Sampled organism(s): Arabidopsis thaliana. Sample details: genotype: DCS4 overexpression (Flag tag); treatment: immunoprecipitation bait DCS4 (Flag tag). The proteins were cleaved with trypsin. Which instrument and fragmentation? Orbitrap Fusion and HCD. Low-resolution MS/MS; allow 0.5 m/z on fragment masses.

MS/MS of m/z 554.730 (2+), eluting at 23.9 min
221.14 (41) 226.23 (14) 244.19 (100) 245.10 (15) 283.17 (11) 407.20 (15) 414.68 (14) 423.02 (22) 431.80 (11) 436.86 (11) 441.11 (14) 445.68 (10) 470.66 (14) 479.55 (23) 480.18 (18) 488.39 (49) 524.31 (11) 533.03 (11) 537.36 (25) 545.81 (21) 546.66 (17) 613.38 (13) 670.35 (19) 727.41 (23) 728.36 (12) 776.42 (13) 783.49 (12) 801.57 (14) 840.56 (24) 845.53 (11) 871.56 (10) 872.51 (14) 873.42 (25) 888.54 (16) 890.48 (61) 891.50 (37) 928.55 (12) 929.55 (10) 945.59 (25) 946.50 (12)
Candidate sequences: {"YGSTDHDNLS": 0.99}
Mods: none
Molecular formula: C45H65N13O20
Monoisotopic mass: 1107.4469 Da
Neutral mass: 1107.445 Da
Peptide ends: one end was not made by the enzyme
Residues the ladder does not order: T4-D5, H6-D7, L9-S10
Ions assigned: b2 = 221.14, b5 = 524.31, parent-H2O²⁺ = 545.81, b7 = 776.42, y7-H2O = 783.49, y7 = 801.57, y8-NH3 = 871.56, b8-H2O = 872.51, b8-NH3 = 873.42, y8 = 888.54, b8 = 890.48, b8+i = 891.50, y9-NH3 = 928.55, y9 = 945.59, y9+i = 946.50